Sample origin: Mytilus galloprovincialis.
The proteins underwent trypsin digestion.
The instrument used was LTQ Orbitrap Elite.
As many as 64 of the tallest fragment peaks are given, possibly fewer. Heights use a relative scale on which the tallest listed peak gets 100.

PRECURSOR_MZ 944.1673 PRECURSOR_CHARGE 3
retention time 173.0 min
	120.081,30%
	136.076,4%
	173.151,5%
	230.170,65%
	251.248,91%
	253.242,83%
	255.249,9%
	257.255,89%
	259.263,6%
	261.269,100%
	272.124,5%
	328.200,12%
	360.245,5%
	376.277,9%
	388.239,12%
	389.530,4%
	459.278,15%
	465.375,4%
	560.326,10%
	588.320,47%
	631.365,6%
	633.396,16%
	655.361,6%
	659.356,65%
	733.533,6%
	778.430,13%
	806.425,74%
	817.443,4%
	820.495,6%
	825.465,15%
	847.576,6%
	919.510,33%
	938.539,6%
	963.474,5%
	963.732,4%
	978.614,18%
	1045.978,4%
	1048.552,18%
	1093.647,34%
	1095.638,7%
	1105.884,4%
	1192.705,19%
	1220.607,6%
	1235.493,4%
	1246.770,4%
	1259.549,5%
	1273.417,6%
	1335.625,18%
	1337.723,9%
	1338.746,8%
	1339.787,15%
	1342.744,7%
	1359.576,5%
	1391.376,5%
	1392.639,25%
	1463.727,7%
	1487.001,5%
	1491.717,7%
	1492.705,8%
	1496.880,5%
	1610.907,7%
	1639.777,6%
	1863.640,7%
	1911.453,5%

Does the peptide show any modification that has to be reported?
Yes (a TMT 6/10/11-plex tag on the N-terminus, a TMT 6/10/11-plex tag on K19 and a TMT 6/10/11-plex tag on K20).

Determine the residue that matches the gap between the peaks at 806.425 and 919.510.
The match is leucine or isoleucine (L/I): gap 113.085, residue mass 113.084.

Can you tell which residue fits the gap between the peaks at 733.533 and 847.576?
The interval measures 114.043 and matches asparagine (N), residue mass 114.043.

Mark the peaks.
[(376.277, "y1+"), (733.533, "y2+"), (847.576, "y3+"), (978.614, "y4+"), (1093.647, "y5+"), (1192.705, "y6+"), (1339.787, "y7+"), (1610.907, "y10+"), (388.239, "b2+"), (459.278, "b3+"), (588.320, "b4+"), (659.356, "b5+"), (806.425, "b6+"), (919.510, "b7+"), (1048.552, "b8+"), (1220.607, "b10+"), (1335.625, "b11+"), (1392.639, "b12+"), (1491.717, "b13+"), (360.245, "a2+"), (560.326, "a4+"), (631.365, "a5+"), (778.430, "a6+"), (1463.727, "a13+"), (272.124, "int. AAE"), (120.081, "imm. F"), (230.170, "intact tag")]

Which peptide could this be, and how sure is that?
[TMT6plex]-SAAEAFLEGDDGVFVDMNK[TMT6plex]K[TMT6plex]
Match confidence: very high
Other candidates: n/a

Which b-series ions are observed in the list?
b2, b3, b4, b5, b6, b7, b8, b10, b11, b12 and b13.

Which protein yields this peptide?
DEP domain-containing protein (MGAL_10B033962, A0A8B6E0F9), residues 441 to 460.

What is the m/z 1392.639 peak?
m/z 1392.639 represents b12+, namely the first 12 residues (SAAEAFLEGDDG), charge 1+.